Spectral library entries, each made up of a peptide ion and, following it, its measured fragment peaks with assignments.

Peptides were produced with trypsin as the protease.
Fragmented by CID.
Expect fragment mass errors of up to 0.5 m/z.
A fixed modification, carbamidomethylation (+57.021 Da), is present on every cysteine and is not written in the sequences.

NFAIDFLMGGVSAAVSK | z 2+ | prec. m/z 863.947
333.2 <6>
404.2 <9> "y4"
475.2 <5> "y5"
562.2 <13> "y6"
563.2 <9>
636.3 <8>
637.1 <7>
718.3 <9> "y8"
768.1 <4>
769.7 <6>
775.3 <17> "y9"
776.3 <16>
777.2 <6>
790.0 <4>
804.1 <7>
805.6 <24>
806.3 <13>
807.5 <7>
816.8 <4>
821.4 <11> "b7"
822.4 <4> "b7+i"
823.4 <6>
825.3 <5>
828.1 <6>
829.2 <4>
832.7 <5>
834.3 <9>
837.0 <5>
839.0 <6>
845.4 <13>
846.2 <6>
847.0 <16>
847.7 <6>
849.2 <12>
851.6 <7>
854.7 <8>
898.7 <5>
906.3 <9> "y10"
907.4 <5> "y10+i"
935.6 <4>
936.4 <6>
952.3 <7> "b8"
953.6 <100>
954.5 <35>
955.2 <7>
1010.5 <4>
1019.4 <6> "y11"
1020.5 <5>
1021.3 <7>
1064.9 <4>
1078.0 <5>
1102.3 <5>
1165.6 <5> "b11"
1166.5 <13> "y12"
1167.5 <5> "y12+i"
1207.8 <51>
1208.6 <41>
1209.3 <6>
1281.4 <7>
1282.6 <6>
1394.4 <5>
1395.6 <6>
1396.5 <4>
1494.5 <6>
Est. probability: 0.98